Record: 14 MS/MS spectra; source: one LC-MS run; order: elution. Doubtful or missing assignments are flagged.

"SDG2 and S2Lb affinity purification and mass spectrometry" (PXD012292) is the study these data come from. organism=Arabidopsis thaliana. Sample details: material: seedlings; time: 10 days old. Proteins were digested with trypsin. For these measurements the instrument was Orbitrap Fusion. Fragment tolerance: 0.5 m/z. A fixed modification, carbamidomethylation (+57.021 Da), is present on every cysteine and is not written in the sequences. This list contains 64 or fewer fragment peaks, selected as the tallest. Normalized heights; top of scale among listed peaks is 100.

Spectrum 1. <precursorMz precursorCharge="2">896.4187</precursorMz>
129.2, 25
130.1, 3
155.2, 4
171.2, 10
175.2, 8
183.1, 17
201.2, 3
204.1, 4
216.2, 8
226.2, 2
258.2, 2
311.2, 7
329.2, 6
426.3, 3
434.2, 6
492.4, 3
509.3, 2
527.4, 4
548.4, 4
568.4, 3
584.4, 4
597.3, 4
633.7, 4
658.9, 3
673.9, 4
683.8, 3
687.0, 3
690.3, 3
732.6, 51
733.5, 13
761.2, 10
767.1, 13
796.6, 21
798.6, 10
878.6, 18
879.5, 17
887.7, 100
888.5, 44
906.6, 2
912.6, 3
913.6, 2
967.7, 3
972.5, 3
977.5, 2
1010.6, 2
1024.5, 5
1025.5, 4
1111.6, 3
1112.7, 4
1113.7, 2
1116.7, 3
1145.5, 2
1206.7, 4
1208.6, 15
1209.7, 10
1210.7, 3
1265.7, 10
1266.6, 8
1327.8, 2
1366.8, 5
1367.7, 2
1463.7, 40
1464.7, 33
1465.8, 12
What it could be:
1) (ac)-ASKPTGPSGSPWYGSDR - 0.75
2) something unlisted - 0.25
Assigned peaks: 887.7 [prec-H2O++], 732.6 [y14++], 1463.7 [y14+], 1464.7 [y14+ iso1], 796.6 [y15++], 183.1 [b2-H2O+], 1208.6 [y11+], 1265.7 [y12+], 1209.7 [y11+ iso1], 1266.6 [y12+ iso1], 175.2 [y1+], 311.2 [b3-H2O+], 434.2 [y4+], 329.2 [b3+], 1366.8 [y13+], 1024.5 [y9+], 597.3 [y5+], 1025.5 [y9+ iso1], 584.4 [b6+], 527.4 [b5+], 201.2 [b2+], 912.6 [b10+], 1111.6 [y10+], 683.8 [y13++], 426.3 [b4+], 913.6 [b10+ iso1], 1367.7 [y13+ iso1], 509.3 [b5-H2O+]

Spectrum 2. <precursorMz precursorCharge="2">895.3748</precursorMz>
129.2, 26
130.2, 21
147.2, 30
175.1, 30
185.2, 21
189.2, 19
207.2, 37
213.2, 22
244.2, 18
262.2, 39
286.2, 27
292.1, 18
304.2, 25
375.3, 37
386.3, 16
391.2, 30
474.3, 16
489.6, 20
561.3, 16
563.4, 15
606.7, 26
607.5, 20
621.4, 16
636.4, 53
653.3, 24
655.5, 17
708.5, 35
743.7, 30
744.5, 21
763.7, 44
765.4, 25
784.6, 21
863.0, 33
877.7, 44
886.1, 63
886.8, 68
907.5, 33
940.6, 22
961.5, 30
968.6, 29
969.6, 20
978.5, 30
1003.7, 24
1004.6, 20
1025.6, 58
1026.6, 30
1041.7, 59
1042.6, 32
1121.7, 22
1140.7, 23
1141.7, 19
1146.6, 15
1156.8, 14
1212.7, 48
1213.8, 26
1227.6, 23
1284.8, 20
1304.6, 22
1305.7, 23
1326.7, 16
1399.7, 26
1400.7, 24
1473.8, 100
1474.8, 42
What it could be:
1) TSDSN(deam)GSDGPYSM(ox)VLDK - 0.98
Assigned peaks: 886.8 [prec-H2O++], 1025.6 [y9+], 262.2 [y2+], 375.3 [y3+], 708.5 [y6+], 1026.6 [y9+ iso1], 147.2 [y1+], 391.2 [b4+], 968.6 [y8+], 286.2 [b3-H2O+], 1399.7 [y13+], 129.2 [y1-H2O+], 304.2 [b3+], 765.4 [b8+], 1400.7 [y13+ iso1], 1227.6 [y11+], 1140.7 [y10+], 1284.8 [y12+], 969.6 [y8+ iso1], 189.2 [b2+], 1141.7 [y10+ iso1], 244.2 [y2-H2O+], 474.3 [y4+], 621.4 [y5+]

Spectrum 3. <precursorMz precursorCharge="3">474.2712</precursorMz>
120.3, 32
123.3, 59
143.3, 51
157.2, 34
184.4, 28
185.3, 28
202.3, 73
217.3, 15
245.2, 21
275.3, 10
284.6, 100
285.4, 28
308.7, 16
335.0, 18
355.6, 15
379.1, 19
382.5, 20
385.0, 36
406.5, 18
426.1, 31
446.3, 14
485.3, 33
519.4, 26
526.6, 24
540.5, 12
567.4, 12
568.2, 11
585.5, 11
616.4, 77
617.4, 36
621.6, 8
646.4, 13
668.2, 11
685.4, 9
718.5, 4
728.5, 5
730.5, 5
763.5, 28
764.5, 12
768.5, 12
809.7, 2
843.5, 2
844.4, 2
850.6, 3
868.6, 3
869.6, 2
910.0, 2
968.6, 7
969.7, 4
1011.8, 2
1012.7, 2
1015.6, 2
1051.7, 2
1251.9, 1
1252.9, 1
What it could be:
1) VGLVNSSVGFGQKK at M+1 - 0.35
2) something unlisted - 0.65
Assigned peaks: 284.6 [y8+++], 202.3 [y3++], 157.2 [b2+], 120.3 [imm F], 426.1 [y8++], 185.3 [b4++], 763.5 [y7+], 526.6 [y10++], 382.5 [y7++], 379.1 [b8++], 646.4 [y6-H2O+], 764.5 [y7+ iso1], 275.3 [y2+], 850.6 [y8+], 1051.7 [y10+]

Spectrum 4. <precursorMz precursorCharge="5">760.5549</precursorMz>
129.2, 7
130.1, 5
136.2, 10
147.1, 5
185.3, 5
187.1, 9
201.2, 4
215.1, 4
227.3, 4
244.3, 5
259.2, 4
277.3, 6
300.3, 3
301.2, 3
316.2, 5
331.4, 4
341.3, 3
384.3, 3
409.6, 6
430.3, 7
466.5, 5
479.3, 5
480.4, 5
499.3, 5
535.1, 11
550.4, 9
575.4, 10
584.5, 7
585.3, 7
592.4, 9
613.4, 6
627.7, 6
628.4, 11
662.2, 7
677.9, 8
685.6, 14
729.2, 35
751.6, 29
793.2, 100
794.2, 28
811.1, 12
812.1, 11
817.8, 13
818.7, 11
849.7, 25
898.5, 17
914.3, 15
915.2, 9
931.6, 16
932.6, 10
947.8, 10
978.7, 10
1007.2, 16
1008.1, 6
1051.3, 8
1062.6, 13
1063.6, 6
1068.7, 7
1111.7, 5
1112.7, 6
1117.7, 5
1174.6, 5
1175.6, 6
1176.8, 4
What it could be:
1) DKYANPEIMIM(ox)ENGYGEELGASDSVAVGTADHNRK at M+1 - 0.80
2) DKYANPEIMIM(ox)EN(deam)GYGEELGASDSVAVGTADHNRK - 0.15
Assigned peaks for the leading candidate: 793.2 [y16++], 729.2 [y14++], 849.7 [y17++], 898.5 [y8+], 1007.2 [y20++], 931.6 [b8+], 914.3 [y18++], 685.6 [y13++], 1062.6 [b9+], 535.1 [y10++], 575.4 [b5-NH3+ or y11-H2O++], 978.7 [y19++], 136.2 [imm Y], 932.6 [b8+ iso1], 592.4 [b5+], 1068.7 [y10+], 584.5 [y11++], 129.2 [y1-H2O+], 1175.6 [b10+], 1063.6 [b9+ iso1], 466.5 [b8++], 147.1 [y1+], 499.3 [y9++], 244.3 [b2+], 1176.8 [b10+ iso1]

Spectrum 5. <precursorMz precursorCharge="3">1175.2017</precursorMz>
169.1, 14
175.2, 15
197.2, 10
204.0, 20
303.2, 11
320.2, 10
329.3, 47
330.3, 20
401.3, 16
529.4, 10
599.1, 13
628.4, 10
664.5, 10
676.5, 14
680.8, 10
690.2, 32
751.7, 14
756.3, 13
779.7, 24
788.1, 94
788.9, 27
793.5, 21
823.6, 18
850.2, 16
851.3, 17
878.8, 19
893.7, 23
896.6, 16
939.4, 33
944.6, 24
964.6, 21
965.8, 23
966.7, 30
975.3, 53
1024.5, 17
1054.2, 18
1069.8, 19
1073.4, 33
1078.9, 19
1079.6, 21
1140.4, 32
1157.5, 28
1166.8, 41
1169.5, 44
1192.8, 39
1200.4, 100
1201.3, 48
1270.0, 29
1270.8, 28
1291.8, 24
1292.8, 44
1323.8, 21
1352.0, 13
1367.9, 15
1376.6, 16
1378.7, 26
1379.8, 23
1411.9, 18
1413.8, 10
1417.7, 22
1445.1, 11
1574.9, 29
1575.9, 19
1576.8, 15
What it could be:
1) YRPASSYNSPFFTTN(deam)SGAPVWNNNSSM(ox)TVGPR - 0.85
2) something unlisted - 0.15
Assigned peaks: 788.1 [y14++], 975.3 [b18++], 329.3 [y3+], 1169.5 [prec-H2O+++], 1166.8 [b21++], 1192.8 [y11+], 939.4 [b8+], 1073.4 [b20++], 690.2 [y12++], 966.7 [b18-H2O++], 1574.9 [y14+], 1378.7 [y12+], 1379.8 [y12+ iso1], 1417.7 [b12+], 964.6 [y9+], 1575.9 [y14+ iso1], 823.6 [y15++], 1054.2 [y20++], 175.2 [y1+], 676.5 [y6+], 303.2 [b2-NH3+], 529.4 [y5+], 320.2 [b2+]

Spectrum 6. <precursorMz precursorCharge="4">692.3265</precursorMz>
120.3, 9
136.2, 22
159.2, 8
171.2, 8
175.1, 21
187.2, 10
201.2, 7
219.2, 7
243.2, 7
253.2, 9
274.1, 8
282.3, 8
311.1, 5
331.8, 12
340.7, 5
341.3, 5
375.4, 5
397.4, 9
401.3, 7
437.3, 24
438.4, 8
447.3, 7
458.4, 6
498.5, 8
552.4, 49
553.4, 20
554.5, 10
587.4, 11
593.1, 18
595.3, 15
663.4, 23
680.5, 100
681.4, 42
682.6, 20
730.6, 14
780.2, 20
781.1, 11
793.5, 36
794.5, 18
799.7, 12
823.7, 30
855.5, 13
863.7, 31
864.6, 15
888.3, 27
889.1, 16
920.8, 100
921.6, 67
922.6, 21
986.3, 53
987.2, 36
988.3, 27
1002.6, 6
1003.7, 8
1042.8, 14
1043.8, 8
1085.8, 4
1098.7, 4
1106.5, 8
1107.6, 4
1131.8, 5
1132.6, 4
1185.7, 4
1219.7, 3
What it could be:
1) M(ox)YFHYYGQLLHQQN(deam)MLQDYVR at M+2 - 0.35
2) M(ox)YFHYYGQLLHQ(deam)QNMLQDYVR at M+2 - 0.20
3) M(ox)YFHYYGQLLHQQ(deam)NMLQDYVR at M+2 - 0.15
4) M(ox)YFHYYGQLLHQQNMLQDYVR at M+3 - 0.10
5) something unlisted - 0.20
Assigned peaks for the leading candidate: 680.5 [y5+], 920.8 [b14++], 986.3 [b15++], 552.4 [y4+], 681.4 [y5+ iso1], 793.5 [y6+], 863.7 [b13++], 437.3 [y3+], 663.4 [y5-NH3+], 136.2 [imm Y], 175.1 [y1+], 553.4 [y4+ iso1], 794.5 [y6+ iso1], 595.3 [b4+], 799.7 [b12++], 397.4 [y6++], 274.1 [y2+], 1106.5 [b8+], 438.4 [y3+ iso1], 219.2 [y3++], 458.4 [b3+], 311.1 [b2+], 1085.8 [y17++], 1107.6 [b8+ iso1], 1219.7 [b9+]

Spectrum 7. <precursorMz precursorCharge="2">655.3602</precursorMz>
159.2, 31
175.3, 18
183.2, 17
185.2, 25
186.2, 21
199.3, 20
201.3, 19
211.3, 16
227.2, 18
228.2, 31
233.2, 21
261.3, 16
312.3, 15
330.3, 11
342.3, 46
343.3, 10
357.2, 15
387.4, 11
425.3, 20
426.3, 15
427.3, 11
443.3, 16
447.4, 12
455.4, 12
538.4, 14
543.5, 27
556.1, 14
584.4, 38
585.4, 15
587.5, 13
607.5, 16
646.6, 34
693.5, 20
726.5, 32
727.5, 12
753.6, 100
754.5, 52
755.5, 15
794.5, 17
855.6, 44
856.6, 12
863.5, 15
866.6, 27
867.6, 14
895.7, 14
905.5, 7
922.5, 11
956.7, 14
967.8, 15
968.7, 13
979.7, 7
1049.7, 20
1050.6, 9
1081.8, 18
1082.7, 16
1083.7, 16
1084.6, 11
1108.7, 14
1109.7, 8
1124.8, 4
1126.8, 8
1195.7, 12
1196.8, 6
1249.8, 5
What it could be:
1) (ac)-LADLEAAPAAVAR - 0.75
2) something unlisted - 0.25
Assigned peaks: 342.3 [b3+], 855.6 [y9+], 584.4 [y6+ or b5+], 646.6 [prec-H2O++], 726.5 [y8+], 228.2 [y2-H2O+], 199.3 [a2+], 227.2 [b2+], 175.3 [y1+], 1083.7 [y11+], 455.4 [b4+], 727.5 [y8+ iso1], 856.6 [y9+ iso1], 1084.6 [y11+ iso1]

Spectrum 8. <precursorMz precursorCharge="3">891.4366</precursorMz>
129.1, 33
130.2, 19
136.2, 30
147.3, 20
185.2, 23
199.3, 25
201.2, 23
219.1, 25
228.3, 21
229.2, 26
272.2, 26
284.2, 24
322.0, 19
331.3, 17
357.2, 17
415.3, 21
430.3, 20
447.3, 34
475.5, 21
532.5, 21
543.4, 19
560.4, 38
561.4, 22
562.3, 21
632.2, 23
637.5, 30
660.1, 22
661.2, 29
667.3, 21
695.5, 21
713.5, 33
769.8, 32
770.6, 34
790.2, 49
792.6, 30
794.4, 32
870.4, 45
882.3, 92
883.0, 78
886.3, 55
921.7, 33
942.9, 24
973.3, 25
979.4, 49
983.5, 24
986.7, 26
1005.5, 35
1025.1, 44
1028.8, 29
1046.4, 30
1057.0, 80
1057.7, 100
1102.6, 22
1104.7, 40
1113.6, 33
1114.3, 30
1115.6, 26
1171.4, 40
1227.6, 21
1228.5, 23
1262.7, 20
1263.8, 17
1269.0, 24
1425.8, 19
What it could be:
1) M(ox)ANNLGVDAVFVYTTSGHM(ox)ASLVSR - 0.70
2) M(ox)ANNLGVDAVFVYTTSGH(ox)MASLVSR - 0.05
3) something unlisted - 0.25
Assigned peaks for the leading candidate: 886.3 [y16++], 979.4 [y18++], 560.4 [b5+], 447.3 [b4+], 1113.6 [y21++], 713.5 [y13++], 921.7 [y17++], 136.2 [imm Y], 1028.8 [y19++], 219.1 [b2+], 973.3 [y9+], 983.5 [b10-H2O+], 201.2 [b2-H2O+], 632.2 [y6+ or y12++], 1227.6 [y23++], 430.3 [b4-NH3+], 1262.7 [y12+], 1425.8 [y13+], 543.4 [y5-H2O+ or b5-NH3+], 1263.8 [y12+ iso1]

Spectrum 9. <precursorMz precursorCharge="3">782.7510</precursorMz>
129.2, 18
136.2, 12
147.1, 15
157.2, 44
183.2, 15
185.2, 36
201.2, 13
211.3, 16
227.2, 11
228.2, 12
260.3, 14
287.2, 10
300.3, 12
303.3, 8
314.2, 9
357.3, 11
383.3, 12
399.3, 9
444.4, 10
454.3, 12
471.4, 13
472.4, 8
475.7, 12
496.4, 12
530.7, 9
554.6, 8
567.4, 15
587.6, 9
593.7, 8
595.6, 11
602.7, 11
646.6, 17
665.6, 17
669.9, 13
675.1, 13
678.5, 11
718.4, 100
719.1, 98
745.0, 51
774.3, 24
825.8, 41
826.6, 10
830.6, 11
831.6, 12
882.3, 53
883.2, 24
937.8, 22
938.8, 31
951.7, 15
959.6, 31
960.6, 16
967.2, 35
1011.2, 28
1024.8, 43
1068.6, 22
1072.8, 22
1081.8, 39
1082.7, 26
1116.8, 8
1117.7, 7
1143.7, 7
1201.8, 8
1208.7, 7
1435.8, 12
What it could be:
1) ALNN(deam)GLLVDPHDQQAISDALLK - 0.65
2) ALN(deam)NGLLVDPHDQQAISDALLK - 0.30
Assigned peaks for the leading candidate: 718.4 [y13++], 882.3 [y16++], 157.2 [a2+], 1024.8 [y19++], 825.8 [y15++], 1081.8 [y20++], 185.2 [b2+], 967.2 [y18++], 938.8 [y17++], 1068.6 [y10-H2O+], 129.2 [y1-H2O+], 646.6 [y6+], 147.1 [y1+], 567.4 [b6-NH3+], 260.3 [y2+], 669.9 [y12++], 471.4 [b5+], 454.3 [b5-NH3+], 1435.8 [y13+], 830.6 [y8+], 444.4 [y4+], 1201.8 [y11+]

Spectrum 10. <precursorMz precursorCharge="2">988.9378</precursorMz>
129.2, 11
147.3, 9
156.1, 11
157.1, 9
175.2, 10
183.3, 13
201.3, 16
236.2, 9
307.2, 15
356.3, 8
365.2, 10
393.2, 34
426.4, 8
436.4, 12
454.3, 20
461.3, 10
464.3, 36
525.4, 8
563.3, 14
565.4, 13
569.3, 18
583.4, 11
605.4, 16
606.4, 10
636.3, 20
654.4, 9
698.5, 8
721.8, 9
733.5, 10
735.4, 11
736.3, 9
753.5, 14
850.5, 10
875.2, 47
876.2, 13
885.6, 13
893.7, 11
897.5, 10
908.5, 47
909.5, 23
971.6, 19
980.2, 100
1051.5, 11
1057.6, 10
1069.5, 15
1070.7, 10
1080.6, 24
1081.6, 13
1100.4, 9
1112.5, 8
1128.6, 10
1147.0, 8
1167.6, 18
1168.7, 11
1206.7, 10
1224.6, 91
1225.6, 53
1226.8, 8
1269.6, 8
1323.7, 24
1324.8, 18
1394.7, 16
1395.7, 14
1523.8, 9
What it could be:
1) (ac)-WPGAEAVGSGDPLEDFCK - 0.80
2) something unlisted - 0.20
Assigned peaks: 980.2 [prec-H2O++], 1224.6 [y11+], 1225.6 [y11+ iso1], 908.5 [y7+], 875.2 [y17++], 1080.6 [y9+], 1323.7 [y12+], 909.5 [y7+ iso1], 636.3 [b6-H2O+], 454.3 [y3+ or b4+], 1167.6 [y10+], 1324.8 [y12+ iso1], 569.3 [y4+], 1394.7 [y13+], 201.3 [a1+], 307.2 [y2+], 1069.5 [b11+], 753.5 [b7+], 1395.7 [y13+ iso1], 565.4 [b5-H2O+], 1081.6 [y9+ iso1], 436.4 [b4-H2O+ or y3-H2O+], 735.4 [b7-H2O+], 1051.5 [b11-H2O+], 583.4 [b5+], 129.2 [y1-H2O+], 1168.7 [y10+ iso1], 897.5 [b9+], 365.2 [b3-H2O+], 1070.7 [b11+ iso1], 147.3 [y1+], 1523.8 [y14+ or b15+], 654.4 [b6+], 426.4 [a4+]

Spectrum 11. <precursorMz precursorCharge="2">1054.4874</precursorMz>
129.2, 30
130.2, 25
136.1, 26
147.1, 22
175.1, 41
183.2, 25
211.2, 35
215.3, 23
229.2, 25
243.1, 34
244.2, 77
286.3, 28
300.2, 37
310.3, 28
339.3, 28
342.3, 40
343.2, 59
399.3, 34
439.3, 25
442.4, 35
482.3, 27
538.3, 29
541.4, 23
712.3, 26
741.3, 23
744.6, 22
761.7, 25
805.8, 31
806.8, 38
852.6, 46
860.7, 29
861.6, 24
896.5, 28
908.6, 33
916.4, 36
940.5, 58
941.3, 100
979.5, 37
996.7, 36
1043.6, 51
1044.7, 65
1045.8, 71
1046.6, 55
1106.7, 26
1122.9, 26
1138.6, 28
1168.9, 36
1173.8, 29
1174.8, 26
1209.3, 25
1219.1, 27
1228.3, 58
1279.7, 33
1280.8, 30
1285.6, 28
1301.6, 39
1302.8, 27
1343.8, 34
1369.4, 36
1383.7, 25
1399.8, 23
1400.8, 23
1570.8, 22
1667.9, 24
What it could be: unidentified

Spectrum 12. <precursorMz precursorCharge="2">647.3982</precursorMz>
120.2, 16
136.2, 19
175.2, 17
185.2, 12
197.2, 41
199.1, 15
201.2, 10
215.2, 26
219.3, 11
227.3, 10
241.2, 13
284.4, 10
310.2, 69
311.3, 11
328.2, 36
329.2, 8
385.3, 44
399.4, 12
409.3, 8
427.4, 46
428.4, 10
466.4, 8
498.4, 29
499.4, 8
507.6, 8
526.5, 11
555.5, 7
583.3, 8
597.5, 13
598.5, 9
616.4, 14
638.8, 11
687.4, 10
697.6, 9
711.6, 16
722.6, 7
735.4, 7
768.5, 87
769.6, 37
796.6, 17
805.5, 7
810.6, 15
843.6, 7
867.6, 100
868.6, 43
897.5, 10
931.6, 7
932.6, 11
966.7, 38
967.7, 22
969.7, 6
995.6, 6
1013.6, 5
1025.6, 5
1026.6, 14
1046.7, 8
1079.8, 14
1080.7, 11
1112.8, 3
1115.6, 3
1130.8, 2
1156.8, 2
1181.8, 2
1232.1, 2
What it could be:
1) (ac)-ATLVVGNVLPLR - 0.85
2) something unlisted - 0.15
Assigned peaks: 867.6 [y8+], 768.5 [y7+], 310.2 [b3-H2O+], 427.4 [b4+], 385.3 [y3+], 868.6 [y8+ iso1], 197.2 [b2-H2O+], 966.7 [y9+], 769.6 [y7+ iso1], 328.2 [b3+], 498.4 [y4+], 215.2 [b2+], 967.7 [y9+ iso1], 175.2 [y1+], 796.6 [b8+], 711.6 [y6+], 1079.8 [y10+], 597.5 [y5+], 399.4 [a4+], 526.5 [b5+], 1080.7 [y10+ iso1], 428.4 [b4+ iso1], 697.6 [b7+], 499.4 [y4+ iso1], 583.3 [b6+], 409.3 [b4-H2O+], 555.5 [a6+]

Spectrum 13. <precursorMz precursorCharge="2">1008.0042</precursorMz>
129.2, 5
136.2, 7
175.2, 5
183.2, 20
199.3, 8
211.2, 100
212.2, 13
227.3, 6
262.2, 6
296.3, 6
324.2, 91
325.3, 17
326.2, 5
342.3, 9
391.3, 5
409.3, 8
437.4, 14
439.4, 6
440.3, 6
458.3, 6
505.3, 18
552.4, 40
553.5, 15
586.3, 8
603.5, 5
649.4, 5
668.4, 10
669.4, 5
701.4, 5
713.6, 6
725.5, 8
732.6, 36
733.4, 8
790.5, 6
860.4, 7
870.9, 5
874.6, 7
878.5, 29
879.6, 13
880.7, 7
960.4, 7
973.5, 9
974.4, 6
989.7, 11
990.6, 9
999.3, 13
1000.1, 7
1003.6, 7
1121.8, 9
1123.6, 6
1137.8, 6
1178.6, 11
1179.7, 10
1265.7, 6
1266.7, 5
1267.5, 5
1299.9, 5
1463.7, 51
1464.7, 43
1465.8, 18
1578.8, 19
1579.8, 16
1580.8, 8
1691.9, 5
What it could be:
1) (+26)-LAIIDPTSGDQPLYNEDK - 0.90
Assigned peaks: 211.2 [b2+], 324.2 [b3+], 1463.7 [y13+], 1464.7 [y13+ iso1], 552.4 [b5+], 732.6 [y13++ or b7-H2O+], 878.5 [y7+], 183.2 [a2+], 1578.8 [y14+], 505.3 [y4+], 1579.8 [y14+ iso1], 553.5 [b5+ iso1], 437.4 [b4+], 999.3 [prec-H2O++], 879.6 [y7+ iso1], 1178.6 [y10+], 668.4 [y5+], 1121.8 [y9+], 409.3 [a4+], 860.4 [y7-H2O+], 136.2 [imm Y], 296.3 [a3+], 1265.7 [y11+], 262.2 [y2+], 1266.7 [y11+ iso1], 669.4 [y5+ iso1], 1691.9 [y15+], 129.2 [y1-H2O+], 391.3 [y3+], 649.4 [b6+]

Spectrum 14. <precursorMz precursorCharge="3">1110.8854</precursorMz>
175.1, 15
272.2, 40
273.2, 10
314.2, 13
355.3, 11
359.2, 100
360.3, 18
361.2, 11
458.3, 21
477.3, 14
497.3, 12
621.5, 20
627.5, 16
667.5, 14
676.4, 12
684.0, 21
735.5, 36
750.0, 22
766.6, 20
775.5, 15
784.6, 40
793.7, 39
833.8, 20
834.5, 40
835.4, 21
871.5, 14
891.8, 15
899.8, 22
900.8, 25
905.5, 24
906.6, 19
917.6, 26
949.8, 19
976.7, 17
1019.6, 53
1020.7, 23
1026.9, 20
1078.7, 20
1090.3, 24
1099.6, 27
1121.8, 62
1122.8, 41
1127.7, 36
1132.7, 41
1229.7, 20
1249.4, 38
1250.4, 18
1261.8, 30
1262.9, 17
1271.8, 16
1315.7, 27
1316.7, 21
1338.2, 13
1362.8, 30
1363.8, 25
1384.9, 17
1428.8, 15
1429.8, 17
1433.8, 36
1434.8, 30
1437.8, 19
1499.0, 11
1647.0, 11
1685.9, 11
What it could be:
1) (+26)-SAEYMTHAPLGSLNSVGGVATEINAVNYVSPR - 0.30
2) something unlisted - 0.70
Assigned peaks: 359.2 [y3+], 1019.6 [y9+], 1132.7 [y10+], 272.2 [y2+], 834.5 [y7+], 793.7 [b15++], 1249.4 [b25++], 1127.7 [b10+], 1433.8 [y13+], 735.5 [y6+], 1434.8 [y13+ iso1], 1261.8 [y11+], 1362.8 [y12+], 1099.6 [a10+], 1363.8 [y12+ iso1], 905.5 [y8+], 1020.7 [y9+ iso1], 750.0 [b14++], 899.8 [b18++], 835.4 [y7+ iso1], 458.3 [y4+], 621.5 [y5+], 949.8 [b19++], 360.3 [y3+ iso1], 1262.9 [y11+ iso1], 1271.8 [b12+], 175.1 [y1+], 871.5 [b17++], 477.3 [b4+], 314.2 [b3+], 1647.0 [y16+], 355.3 [b6++]